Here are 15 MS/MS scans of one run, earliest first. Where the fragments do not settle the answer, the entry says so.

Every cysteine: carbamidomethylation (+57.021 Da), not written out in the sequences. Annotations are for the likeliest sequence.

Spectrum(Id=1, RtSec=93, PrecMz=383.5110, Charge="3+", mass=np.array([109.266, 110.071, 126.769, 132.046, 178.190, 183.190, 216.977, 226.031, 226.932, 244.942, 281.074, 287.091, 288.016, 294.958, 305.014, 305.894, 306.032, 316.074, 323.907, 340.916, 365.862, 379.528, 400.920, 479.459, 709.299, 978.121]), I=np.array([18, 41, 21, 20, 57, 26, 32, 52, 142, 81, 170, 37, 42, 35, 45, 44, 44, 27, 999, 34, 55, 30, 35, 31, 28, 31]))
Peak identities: none
Suggested sequence: unknown

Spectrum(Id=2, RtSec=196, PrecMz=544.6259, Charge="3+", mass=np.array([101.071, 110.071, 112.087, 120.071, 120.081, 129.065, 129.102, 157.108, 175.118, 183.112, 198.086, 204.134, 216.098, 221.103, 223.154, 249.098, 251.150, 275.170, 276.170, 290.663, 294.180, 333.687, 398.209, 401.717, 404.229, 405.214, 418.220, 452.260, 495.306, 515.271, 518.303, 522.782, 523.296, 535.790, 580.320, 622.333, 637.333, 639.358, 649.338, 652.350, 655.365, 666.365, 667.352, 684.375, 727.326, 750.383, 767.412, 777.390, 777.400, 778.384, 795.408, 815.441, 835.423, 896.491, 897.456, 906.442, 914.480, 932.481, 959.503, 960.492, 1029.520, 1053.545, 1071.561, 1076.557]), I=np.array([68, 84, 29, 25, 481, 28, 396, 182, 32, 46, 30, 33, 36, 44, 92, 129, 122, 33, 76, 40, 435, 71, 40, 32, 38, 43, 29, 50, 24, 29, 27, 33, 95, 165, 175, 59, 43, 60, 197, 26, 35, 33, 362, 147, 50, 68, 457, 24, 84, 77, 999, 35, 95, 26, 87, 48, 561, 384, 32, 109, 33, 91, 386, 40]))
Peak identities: none
Suggested sequence: none found

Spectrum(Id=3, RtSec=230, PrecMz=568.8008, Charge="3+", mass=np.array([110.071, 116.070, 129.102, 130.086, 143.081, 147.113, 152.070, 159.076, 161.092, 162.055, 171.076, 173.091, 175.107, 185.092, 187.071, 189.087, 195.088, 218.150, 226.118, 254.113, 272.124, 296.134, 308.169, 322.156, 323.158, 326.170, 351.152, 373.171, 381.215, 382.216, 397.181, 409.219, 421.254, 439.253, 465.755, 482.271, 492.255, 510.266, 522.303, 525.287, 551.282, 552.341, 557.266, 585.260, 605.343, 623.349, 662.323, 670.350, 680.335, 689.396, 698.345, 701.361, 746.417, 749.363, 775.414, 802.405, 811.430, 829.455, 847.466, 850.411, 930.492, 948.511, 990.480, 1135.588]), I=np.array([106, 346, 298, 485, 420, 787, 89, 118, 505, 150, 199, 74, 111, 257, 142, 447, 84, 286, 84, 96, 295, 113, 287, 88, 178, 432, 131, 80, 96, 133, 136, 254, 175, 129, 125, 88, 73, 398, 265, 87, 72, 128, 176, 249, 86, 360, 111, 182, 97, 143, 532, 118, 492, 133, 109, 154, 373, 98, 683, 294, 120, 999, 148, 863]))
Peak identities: none
Suggested sequence: unidentified

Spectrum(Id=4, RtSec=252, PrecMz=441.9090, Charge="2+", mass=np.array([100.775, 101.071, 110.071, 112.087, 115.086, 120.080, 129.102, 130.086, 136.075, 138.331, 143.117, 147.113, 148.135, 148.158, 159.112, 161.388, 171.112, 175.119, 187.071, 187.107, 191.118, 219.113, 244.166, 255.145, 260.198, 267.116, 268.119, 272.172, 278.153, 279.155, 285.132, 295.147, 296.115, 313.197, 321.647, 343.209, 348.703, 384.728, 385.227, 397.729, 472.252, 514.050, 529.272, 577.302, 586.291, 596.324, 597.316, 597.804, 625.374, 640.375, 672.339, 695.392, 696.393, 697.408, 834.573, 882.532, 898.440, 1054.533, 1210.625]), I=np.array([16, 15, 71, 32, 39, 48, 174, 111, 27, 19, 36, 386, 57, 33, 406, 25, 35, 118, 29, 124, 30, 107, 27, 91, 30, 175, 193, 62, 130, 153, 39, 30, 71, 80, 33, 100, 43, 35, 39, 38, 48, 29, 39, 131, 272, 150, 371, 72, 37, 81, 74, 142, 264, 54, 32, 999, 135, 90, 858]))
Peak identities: none
Suggested sequence: no reliable match

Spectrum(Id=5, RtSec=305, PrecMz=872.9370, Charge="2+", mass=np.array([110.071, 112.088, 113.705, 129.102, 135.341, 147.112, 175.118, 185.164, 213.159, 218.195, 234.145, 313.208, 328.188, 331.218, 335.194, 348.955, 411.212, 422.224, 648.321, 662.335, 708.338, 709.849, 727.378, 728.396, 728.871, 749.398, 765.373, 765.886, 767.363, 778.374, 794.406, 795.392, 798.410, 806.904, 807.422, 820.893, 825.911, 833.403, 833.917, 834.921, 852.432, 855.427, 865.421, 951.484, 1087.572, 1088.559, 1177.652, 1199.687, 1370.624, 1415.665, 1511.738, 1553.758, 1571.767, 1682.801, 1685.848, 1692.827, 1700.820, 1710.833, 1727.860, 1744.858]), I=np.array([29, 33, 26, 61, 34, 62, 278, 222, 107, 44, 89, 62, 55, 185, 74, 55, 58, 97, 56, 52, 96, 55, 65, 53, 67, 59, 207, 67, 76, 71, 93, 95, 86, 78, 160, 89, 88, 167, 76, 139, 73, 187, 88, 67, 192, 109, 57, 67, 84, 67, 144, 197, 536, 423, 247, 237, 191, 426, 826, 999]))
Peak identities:
p	1744.858
a2	185.164
y9	1087.572
b13	1511.738
b2	213.159
y4	422.224
y7	794.406
y2	234.145
y3	335.194
y1	147.112
y1-H2O	129.102
b3	328.188
b11(2+)	662.335
imm R-NH3	112.088
imm H	110.071
Suggested sequence: VIDTNDHRPQFSTSK (very likely, 85%)
Share of listed intensity explained: 26%

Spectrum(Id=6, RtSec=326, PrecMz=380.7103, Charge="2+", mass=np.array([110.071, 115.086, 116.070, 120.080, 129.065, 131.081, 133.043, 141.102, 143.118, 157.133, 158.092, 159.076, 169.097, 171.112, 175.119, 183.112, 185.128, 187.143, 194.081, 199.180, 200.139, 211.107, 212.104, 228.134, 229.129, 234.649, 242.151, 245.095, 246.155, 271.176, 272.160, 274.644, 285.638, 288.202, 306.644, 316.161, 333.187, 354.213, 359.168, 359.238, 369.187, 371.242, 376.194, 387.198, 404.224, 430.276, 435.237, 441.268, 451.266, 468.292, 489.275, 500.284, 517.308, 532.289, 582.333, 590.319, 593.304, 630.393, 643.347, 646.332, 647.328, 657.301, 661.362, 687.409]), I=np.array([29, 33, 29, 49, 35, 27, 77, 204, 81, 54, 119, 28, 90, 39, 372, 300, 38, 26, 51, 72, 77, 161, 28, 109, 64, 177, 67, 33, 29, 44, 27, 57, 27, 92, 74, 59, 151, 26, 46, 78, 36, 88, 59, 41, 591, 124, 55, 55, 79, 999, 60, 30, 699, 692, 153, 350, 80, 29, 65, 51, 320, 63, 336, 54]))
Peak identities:
y1	175.119
y6	647.328
y4	430.276
y1-NH3	158.092
y2	288.202
a2	143.118
y3	359.238
imm C(cam)	133.043
y2-NH3	271.176
b2	171.112
Suggested sequence: LGCAALR (very likely, 90%)
Share of listed intensity explained: 16%

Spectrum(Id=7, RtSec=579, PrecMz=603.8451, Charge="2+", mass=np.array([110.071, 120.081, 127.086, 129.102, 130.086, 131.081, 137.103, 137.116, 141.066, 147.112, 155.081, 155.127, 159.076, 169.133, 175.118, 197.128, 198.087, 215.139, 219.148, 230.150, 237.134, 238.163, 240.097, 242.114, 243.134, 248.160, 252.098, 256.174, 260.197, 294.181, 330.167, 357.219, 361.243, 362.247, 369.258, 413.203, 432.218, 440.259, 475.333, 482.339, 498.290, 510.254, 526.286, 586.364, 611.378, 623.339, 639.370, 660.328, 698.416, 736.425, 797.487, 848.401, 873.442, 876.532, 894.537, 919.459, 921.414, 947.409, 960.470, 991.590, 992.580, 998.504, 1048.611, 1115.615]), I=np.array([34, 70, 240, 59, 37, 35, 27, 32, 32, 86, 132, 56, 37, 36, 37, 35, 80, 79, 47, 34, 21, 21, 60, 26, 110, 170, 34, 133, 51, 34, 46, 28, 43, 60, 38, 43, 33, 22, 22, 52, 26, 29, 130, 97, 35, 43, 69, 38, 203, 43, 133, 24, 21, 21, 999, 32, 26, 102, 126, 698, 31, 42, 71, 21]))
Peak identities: none
Suggested sequence: unidentified

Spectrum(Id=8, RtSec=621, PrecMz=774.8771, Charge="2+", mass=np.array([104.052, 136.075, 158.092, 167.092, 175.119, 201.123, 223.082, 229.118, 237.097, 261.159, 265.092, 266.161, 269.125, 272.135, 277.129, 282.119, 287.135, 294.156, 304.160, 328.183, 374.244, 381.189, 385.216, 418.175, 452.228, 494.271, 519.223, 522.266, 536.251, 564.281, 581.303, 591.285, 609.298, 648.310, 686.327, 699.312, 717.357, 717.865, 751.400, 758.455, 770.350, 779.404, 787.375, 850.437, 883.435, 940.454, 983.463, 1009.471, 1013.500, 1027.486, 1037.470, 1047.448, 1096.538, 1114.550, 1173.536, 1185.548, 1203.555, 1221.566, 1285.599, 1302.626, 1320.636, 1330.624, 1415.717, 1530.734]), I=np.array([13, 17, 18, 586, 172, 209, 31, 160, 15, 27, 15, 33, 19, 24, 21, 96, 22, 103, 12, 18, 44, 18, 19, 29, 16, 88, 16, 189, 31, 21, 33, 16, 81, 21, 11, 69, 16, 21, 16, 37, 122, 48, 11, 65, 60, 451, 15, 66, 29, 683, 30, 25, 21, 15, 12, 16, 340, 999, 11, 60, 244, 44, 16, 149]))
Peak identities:
y7	940.454
y10	1320.636
a2	201.123
y1	175.119
b2	229.118
b4	494.271
b5	609.298
y10-H2O	1302.626
a5	581.303
y8-H2O	1037.470
y11(2+) 13C	717.865
y1-NH3	158.092
int(HKD)	381.189
imm Y	136.075
y11-H2O	1415.717
y11(2+)	717.357
y3	452.228
b5-H2O	591.285
imm M	104.052
Suggested sequence: DLHKDVM[Oxidation]LENYR (likely, 75%)

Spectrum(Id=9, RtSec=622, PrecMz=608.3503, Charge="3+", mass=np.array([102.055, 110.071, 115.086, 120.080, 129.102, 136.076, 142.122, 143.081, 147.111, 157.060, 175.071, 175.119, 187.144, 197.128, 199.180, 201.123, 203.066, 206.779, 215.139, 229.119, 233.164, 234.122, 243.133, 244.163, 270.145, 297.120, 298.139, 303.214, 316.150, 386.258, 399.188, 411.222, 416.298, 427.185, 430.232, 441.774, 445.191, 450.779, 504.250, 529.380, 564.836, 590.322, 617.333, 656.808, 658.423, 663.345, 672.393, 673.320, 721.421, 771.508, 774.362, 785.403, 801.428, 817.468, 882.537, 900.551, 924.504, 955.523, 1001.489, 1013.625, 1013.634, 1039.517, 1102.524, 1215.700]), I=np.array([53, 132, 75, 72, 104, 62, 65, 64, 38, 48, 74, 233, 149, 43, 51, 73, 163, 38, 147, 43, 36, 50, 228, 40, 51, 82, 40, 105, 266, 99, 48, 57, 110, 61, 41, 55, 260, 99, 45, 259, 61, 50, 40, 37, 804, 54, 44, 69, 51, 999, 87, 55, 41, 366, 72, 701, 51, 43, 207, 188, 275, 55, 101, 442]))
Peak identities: none
Suggested sequence: none found

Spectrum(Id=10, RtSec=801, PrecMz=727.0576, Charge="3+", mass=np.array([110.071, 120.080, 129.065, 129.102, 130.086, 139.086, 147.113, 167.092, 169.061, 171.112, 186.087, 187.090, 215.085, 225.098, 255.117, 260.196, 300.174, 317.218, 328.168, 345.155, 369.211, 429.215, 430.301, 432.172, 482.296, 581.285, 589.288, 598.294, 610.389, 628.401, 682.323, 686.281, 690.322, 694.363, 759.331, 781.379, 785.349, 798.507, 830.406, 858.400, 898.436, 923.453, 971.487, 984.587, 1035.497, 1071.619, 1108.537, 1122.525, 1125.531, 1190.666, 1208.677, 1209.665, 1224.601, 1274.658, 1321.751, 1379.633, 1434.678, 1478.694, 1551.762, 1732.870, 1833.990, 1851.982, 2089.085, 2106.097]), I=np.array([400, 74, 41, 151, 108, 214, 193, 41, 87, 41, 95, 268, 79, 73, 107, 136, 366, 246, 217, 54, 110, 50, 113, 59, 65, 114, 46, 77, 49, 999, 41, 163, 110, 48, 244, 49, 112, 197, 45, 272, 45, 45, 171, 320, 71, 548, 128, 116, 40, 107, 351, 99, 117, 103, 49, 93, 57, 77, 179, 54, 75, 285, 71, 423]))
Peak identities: none
Suggested sequence: unidentified

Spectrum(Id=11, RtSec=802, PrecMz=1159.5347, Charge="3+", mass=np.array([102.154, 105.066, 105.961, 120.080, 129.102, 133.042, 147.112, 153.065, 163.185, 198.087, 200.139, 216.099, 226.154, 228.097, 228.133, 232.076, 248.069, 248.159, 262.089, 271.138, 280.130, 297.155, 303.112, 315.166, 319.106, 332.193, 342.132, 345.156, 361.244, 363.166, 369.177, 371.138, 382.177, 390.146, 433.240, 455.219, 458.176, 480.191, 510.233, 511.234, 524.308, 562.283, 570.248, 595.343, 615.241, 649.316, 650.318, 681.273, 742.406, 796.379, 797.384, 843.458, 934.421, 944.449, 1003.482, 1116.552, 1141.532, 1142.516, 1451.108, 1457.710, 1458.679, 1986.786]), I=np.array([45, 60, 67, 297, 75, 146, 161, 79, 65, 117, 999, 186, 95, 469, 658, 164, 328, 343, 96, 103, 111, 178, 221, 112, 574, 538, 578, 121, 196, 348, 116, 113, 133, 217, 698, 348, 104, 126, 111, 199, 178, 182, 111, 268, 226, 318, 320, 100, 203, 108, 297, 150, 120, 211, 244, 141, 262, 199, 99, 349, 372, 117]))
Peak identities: none
Suggested sequence: not identified

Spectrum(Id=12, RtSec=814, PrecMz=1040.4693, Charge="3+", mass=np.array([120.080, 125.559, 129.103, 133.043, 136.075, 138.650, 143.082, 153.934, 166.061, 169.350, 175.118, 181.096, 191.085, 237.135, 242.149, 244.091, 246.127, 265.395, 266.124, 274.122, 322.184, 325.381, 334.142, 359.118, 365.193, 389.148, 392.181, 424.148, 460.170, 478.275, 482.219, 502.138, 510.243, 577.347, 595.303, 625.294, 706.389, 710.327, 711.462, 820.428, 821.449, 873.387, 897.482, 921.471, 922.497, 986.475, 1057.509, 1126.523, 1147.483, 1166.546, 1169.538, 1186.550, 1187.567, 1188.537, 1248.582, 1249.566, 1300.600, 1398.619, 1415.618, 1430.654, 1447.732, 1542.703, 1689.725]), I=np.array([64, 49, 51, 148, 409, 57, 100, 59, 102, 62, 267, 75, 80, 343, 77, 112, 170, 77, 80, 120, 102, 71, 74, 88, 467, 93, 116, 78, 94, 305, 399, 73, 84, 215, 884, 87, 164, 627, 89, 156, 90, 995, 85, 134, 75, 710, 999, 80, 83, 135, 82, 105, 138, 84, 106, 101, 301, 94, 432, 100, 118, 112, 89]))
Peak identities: none
Suggested sequence: unidentified

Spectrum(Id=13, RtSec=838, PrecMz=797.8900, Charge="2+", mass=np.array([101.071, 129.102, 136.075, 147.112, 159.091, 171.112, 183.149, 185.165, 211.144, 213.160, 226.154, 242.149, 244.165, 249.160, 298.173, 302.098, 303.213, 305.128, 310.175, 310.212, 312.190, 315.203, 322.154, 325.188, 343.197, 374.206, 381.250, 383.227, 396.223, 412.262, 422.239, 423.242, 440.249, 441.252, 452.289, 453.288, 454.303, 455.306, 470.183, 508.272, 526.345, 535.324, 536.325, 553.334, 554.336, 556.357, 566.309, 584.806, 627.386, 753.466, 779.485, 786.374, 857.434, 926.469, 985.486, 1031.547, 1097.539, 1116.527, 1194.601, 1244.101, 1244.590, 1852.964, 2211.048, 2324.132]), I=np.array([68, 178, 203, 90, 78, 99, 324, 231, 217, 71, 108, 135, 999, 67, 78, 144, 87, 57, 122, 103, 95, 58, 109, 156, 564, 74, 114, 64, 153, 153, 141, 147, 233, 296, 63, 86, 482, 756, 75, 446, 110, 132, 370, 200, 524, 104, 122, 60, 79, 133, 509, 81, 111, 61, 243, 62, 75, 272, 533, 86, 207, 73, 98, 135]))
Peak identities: none
Suggested sequence: unknown

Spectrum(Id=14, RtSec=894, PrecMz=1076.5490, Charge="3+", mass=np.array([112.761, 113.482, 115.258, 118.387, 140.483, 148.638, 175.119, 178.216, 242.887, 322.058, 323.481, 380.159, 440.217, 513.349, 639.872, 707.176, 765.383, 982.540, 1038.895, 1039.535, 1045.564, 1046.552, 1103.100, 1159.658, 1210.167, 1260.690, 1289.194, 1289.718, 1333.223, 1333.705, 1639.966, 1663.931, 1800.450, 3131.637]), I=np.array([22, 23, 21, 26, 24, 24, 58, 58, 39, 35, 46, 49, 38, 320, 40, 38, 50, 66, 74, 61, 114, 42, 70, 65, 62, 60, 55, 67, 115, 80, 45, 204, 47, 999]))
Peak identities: none
Suggested sequence: no confident match

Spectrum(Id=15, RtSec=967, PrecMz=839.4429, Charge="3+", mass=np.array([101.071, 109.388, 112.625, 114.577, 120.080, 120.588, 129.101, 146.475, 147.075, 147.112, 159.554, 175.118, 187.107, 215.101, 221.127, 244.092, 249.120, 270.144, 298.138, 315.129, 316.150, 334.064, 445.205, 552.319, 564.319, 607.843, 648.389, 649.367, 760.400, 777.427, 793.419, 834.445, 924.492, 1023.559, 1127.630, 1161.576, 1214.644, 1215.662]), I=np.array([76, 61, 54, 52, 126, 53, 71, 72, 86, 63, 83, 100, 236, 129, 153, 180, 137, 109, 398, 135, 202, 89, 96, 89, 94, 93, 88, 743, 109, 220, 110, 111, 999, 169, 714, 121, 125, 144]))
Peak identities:
y7	924.492
y5	649.367
int(LSD-H2O)	298.138
y6	777.427
int(LSD)	316.150
b3-H2O	244.092
y8	1023.559
b4-H2O	315.129
imm F	120.080
b8	793.419
y6-NH3	760.400
y1	175.118
y4	552.319
a2	147.075
imm Q	101.071
Suggested sequence: SSSAPLIHGLSDLSQVFQPYTLR (very likely, 90%)
Share of listed intensity explained: 56%

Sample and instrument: Peptides were produced with trypsin as the protease. MS instrument: Orbitrap Fusion Lumos.